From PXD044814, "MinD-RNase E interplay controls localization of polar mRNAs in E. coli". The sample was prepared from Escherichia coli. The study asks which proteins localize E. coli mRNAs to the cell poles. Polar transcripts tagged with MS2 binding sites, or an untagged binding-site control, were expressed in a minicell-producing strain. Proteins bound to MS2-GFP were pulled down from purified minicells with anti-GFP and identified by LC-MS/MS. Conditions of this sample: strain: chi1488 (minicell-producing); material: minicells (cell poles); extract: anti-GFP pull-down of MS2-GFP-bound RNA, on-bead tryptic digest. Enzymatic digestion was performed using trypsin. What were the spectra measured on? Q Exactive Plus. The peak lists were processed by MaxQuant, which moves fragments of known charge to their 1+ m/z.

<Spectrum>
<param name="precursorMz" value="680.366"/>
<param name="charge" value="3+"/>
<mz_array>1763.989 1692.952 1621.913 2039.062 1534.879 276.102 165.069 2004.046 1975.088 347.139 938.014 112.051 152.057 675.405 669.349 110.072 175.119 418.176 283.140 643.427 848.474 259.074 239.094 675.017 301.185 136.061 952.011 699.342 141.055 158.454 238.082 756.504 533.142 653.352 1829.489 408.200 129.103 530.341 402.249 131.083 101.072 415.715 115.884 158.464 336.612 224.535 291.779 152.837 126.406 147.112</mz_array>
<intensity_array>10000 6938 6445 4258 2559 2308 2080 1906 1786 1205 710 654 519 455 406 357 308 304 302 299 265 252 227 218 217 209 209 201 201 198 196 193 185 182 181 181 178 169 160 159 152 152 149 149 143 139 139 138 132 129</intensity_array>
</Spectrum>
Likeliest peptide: M[Oxidation]QAASGQLQQSHLLKQVR
Certainty: confident, 99%
Modifications: oxidation on M1; Elemental formula: C85H147N29O27S; Bond coverage: 10 of 17; Precursor neutral mass: 2038.076 Da; Residues whose order the peaks leave open: M1-Q2, G6-Q7, L8-H12, Q16-V17
Fragment assignments: imm Q at 101.07 | imm H at 110.07 | y1+ at 175.12 | b2-NH3+ at 259.07 | b2+ at 276.10 | b3-CH4SO+ at 283.14 | b3+ at 347.14 | y3+ at 402.25 | b4+ at 418.18 | y4+ at 530.34 | y5+ at 643.43 | y11++ at 675.41 | y6+ at 756.50 | y17-NH3++ at 938.01 | y13+ at 1534.88 | y14+ at 1621.91 | y15+ at 1692.95 | y16+ at 1763.99